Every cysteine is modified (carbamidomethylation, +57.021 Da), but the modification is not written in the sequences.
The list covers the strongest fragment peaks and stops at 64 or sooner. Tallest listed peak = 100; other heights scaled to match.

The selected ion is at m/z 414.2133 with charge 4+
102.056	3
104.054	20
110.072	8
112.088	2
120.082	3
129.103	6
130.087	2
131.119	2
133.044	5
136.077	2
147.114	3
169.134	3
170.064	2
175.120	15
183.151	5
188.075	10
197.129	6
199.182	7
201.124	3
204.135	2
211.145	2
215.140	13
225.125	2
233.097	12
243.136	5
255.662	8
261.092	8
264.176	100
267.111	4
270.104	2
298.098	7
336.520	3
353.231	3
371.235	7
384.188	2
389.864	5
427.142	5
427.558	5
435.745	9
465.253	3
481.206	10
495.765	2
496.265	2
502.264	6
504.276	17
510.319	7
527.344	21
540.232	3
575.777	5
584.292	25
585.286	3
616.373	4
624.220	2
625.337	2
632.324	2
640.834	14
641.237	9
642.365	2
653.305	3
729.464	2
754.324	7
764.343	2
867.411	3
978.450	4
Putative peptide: MELLCHEVDPVRR, probability 99%
Chemical formula: C69H116N22O21S2; Monoisotopic mass: 1652.8127 Da; Matched intensity: 79%; Cleavages seen: 8 of 12; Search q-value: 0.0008; Precursor neutral mass: 1652.824 Da
Marked peaks: 264.176: y4^2+ | 584.292: y9^2+ | 527.344: y4 | 104.054: M immonium | 504.276: y8^2+ | 175.120: y1 | 640.834: y10^2+ | 215.140: int EL-CO | 233.097: a2 | 481.206: int HEVD | 435.745: y7^2+ | 261.092: b2 | 255.662: y4-NH3^2+ | 110.072: H immonium | 298.098: int CH | 510.319: y4-NH3 | 197.129: int PV | 389.864: y9^3+ | 575.777: y9-NH3^2+ | 427.558: y10^3+ | 427.142: int CHE | 133.044: C(cam) immonium | 243.136: int EL | 267.111: int HE | 465.253: y11^3+ | 169.134: int PV-CO | 353.231: int PVR | 102.056: E immonium | 653.305: b11-H2O^2+ | 336.520: y8^3+ | 540.232: int LCHE | 496.265: y8-NH3^2+ isotope | 495.765: y8-NH3^2+ | 112.088: R-NH3 immonium | 632.324: y10-NH3^2+ | 642.365: y5 | 225.125: int EL-H2O | 270.104: int CH-CO

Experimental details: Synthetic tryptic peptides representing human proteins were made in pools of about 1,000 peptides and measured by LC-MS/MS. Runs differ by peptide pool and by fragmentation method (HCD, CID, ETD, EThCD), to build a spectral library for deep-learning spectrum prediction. The sample: run type: standard; material: synthetic tryptic peptide pool. Acquired on Orbitrap Fusion ETD with HCD. Origin: chemical peptide synthesis.